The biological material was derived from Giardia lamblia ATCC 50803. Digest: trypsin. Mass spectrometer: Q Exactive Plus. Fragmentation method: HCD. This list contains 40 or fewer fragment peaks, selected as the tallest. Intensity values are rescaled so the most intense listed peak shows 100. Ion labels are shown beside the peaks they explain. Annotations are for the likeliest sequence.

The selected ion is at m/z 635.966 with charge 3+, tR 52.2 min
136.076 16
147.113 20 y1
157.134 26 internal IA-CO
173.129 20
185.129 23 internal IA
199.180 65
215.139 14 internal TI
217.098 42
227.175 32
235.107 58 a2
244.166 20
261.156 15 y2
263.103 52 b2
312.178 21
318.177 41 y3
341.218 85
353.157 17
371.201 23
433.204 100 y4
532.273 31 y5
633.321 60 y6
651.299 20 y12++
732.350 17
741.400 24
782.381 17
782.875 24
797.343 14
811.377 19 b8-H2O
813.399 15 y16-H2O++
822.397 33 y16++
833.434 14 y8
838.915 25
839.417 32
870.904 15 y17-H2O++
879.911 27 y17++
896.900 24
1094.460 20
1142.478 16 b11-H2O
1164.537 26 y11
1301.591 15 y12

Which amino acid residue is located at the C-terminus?
Lysine, i.e. K.

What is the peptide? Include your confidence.
FDGTIAHSEDSITVN[+0.9840]GNK (0.99)

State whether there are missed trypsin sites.
Count: 0.